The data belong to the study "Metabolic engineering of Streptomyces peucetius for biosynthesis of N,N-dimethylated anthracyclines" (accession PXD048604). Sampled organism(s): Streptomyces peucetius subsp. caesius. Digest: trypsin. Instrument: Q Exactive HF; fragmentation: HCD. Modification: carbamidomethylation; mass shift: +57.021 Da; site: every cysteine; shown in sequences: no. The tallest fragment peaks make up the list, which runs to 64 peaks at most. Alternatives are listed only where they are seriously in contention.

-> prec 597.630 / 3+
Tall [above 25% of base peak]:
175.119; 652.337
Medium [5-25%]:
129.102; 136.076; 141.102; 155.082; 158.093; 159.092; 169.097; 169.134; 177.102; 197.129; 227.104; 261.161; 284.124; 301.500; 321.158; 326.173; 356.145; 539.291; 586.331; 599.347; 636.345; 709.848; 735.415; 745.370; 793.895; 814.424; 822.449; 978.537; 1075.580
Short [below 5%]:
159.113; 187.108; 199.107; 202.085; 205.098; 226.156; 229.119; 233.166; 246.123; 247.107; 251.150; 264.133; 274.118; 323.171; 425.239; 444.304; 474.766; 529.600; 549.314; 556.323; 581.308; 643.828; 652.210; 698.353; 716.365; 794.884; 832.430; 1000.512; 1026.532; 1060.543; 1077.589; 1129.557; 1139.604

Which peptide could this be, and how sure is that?
GFPADPEEVFEELRR
ID confidence: firm

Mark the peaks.
m/z 141.102: int(PA-CO)
m/z 158.093: y1-NH3
m/z 169.097: int(PA)
m/z 175.119: y1
m/z 177.102: a2
m/z 199.107: int(PE-CO)
m/z 205.098: b2
m/z 227.104: int(PE)
m/z 229.119: int(EV)
m/z 284.124: int(PAD)
m/z 356.145: int(PEE)
m/z 425.239: y6²⁺
m/z 444.304: y3
m/z 474.766: y7²⁺
m/z 529.600: y13³⁺
m/z 539.291: y8²⁺
m/z 556.323: y4-NH3
m/z 643.828: y10-NH3²⁺
m/z 652.337: y10²⁺
m/z 709.848: y11²⁺
m/z 745.370: y12²⁺
m/z 793.895: y13²⁺
m/z 832.430: y6-NH3
m/z 1060.543: y8-NH3
m/z 1077.589: y8
Likely interfering peptide: LGLDHVDLYLIHWPMPAKDR (4+, m/z 598.07): y5 586.331, y7 814.424, b9 1026.532, b10 1139.604